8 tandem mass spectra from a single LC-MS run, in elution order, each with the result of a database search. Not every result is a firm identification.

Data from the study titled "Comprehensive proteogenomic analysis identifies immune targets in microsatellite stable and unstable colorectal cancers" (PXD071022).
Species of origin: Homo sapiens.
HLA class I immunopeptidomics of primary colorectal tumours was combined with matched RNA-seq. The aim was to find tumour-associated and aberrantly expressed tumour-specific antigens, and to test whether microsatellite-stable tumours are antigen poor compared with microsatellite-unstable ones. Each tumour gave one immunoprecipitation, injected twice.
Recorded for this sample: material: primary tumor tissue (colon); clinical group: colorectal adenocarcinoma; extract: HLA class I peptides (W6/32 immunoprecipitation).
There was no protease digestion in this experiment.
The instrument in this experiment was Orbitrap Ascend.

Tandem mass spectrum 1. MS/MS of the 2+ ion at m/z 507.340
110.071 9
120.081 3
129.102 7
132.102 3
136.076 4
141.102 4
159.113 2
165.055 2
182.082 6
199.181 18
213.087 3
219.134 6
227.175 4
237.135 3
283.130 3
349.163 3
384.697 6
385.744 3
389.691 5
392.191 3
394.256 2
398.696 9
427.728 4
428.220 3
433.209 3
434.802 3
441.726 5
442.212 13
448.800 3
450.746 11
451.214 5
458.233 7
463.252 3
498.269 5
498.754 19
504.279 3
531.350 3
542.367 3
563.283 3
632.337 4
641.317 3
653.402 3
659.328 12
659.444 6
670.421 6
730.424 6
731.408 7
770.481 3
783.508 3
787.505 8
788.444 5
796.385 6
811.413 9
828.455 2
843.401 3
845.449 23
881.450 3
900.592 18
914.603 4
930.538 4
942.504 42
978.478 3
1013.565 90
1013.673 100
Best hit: ILQKKVSVV (highly likely, 90%)
PTMs: none; Chemical formula: C47H88N12O12; Theoretical neutral mass: 1012.6645 Da; Order not shown by the fragments: K5-V8
Fragment ions: 199.181: a2 | 227.175: b2 | 385.744: y7-NH3^2 | 394.256: y7^2 | 448.800: b8^2 | 531.350: y5 | 659.444: y6 | 770.481: y7-NH3 | 787.505: y7 | 900.592: y8 | 1013.673: precursor

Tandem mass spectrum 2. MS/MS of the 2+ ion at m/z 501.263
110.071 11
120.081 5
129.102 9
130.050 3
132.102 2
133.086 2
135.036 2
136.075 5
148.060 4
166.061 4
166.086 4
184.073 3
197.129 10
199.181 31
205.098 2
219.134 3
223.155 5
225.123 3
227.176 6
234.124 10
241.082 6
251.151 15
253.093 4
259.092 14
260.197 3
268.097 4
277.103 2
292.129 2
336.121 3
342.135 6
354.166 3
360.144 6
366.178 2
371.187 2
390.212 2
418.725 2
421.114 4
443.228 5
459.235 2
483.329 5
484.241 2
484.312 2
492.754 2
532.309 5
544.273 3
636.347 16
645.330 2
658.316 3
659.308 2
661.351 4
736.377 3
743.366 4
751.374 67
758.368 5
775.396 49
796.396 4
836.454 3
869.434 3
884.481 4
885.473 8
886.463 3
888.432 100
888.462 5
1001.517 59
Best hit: IHDSRVAGF (highly likely, 90%)
PTMs: none; Chemical formula: C44H68N14O13; Theoretical neutral mass: 1000.5090 Da; Order not shown by the fragments: S4-A7
Fragment ions: 110.071: immonium H | 120.081: immonium F | 166.086: y1 | 205.098: y2-H2O | 223.155: a2 | 251.151: b2 | 253.093: int. HD | 366.178: b3 | 390.212: b7^2 | 418.725: b8^2 | 492.754: precursor-NH3^2 | 636.347: y6 | 751.374: y7 | 888.432: y8 | 1001.517: precursor

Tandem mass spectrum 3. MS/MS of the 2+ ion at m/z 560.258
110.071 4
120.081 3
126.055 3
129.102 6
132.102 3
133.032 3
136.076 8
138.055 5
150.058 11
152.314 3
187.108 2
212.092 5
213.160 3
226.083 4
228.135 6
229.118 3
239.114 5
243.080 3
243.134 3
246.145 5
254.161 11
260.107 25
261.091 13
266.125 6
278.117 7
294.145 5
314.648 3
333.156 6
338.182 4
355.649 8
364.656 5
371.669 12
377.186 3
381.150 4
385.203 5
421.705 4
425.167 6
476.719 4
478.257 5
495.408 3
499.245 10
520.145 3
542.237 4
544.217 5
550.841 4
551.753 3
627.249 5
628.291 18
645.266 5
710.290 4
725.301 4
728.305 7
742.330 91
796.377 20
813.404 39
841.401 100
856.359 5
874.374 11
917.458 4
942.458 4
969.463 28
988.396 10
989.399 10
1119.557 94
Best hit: HQDYTTQNL (highly likely, 90%)
PTMs: none; Chemical formula: C47H70N14O18; Theoretical neutral mass: 1118.4993 Da; Order not shown by the fragments: H1-Q2, T6-Q7
Fragment ions: 110.071: immonium H | 132.102: y1 | 136.076: immonium Y | 228.135: y2-H2O | 229.118: y2-NH3 | 246.145: y2 | 266.125: b2 | 364.656: b6-H2O^2 | 381.150: b3 | 544.217: b4 | 551.753: precursor-NH3^2 | 627.249: b5-H2O | 645.266: b5 | 728.305: b6-H2O | 856.359: b7-H2O | 874.374: b7
Likely co-fragmented peptide: RPMNENVQM/2 at m/z 559.76, with 150.058: y1 | 254.161: b2 | 278.117: y2 | 377.186: y3 | 385.203: b3 | 499.245: b4 | 628.291: b5 | 742.330: b6 | 841.401: b7 | 969.463: b8

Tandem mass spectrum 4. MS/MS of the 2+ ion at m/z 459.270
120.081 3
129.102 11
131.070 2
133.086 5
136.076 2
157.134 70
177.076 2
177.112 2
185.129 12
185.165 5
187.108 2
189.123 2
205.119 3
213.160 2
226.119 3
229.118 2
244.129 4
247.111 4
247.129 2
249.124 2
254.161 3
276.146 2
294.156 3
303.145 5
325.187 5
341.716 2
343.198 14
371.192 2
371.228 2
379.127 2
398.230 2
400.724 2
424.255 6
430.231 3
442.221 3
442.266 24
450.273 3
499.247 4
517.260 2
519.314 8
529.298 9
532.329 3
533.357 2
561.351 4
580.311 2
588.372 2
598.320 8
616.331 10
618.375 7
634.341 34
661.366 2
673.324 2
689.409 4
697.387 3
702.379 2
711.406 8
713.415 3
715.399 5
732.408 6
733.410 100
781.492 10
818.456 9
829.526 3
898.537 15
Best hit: VGSVVSSVAL (highly likely, 90%)
PTMs: none; Chemical formula: C40H72N10O14; Theoretical neutral mass: 916.5229 Da; Order not shown by the fragments: G2-S3, A9-L10
Fragment ions: 129.102: a2 | 185.129: y2-H2O | 226.119: b3-H2O | 244.129: b3 | 325.187: b4-H2O | 343.198: b4 | 371.228: y4-H2O | 424.255: b5-H2O | 442.266: b5 | 529.298: b6 | 598.320: b7-H2O | 616.331: b7 | 697.387: b8-H2O | 715.399: b8 | 818.456: y9

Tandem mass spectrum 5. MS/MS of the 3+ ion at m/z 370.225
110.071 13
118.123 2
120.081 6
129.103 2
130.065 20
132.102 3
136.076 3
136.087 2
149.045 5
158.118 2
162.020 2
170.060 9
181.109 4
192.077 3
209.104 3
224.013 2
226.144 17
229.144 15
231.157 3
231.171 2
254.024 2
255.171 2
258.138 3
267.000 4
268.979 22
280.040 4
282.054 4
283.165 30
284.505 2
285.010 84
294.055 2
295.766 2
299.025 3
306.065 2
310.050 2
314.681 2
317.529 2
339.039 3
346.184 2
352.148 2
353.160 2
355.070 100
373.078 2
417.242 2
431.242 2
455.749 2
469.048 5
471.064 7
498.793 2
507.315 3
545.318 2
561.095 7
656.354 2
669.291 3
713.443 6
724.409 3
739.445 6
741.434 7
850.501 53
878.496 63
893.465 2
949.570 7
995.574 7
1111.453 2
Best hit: SRDRLIHVL (highly likely, 90%)
PTMs: none; Chemical formula: C48H85N17O13; Theoretical neutral mass: 1107.6513 Da; Order not shown by the fragments: S1-R4
Fragment ions: 110.071: immonium H | 132.102: y1 | 231.171: y2 | 258.138: b4^2 | 314.681: b5^2 | 431.242: b7-NH3^2 | 713.443: a6 | 724.409: b6-NH3 | 741.434: b6 | 850.501: a7 | 878.496: b7

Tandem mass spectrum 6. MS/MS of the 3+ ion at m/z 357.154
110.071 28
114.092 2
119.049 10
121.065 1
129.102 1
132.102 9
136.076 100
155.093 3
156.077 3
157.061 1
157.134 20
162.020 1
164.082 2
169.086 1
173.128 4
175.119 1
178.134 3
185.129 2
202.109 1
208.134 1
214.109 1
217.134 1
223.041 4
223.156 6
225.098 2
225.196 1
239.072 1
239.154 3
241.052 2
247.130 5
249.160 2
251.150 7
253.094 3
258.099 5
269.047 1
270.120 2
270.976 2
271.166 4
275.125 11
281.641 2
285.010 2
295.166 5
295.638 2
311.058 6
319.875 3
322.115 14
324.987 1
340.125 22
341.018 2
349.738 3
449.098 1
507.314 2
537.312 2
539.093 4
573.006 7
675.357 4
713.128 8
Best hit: no peptide assigned

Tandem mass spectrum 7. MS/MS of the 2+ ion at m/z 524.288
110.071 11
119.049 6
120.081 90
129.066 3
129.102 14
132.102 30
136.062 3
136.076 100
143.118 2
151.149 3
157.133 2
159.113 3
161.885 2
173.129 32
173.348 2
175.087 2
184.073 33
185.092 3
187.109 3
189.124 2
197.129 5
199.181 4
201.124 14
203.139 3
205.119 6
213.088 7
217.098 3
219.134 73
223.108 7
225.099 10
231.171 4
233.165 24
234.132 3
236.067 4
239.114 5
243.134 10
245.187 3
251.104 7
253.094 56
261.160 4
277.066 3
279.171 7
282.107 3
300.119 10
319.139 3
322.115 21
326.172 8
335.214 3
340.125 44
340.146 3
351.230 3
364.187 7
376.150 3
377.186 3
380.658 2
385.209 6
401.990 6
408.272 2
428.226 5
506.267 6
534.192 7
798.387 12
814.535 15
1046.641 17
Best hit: unassigned

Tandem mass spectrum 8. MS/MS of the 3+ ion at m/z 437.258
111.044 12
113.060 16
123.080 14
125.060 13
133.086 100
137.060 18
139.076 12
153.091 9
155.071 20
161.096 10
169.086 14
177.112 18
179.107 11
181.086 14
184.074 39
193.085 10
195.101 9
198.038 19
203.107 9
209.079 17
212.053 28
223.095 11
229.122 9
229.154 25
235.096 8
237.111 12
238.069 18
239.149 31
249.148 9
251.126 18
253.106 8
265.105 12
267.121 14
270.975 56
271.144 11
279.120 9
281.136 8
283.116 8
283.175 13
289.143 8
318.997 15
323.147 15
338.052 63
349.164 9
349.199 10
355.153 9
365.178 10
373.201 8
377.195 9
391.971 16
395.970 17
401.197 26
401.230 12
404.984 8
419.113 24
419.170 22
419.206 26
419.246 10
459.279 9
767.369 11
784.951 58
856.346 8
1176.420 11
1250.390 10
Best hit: unknown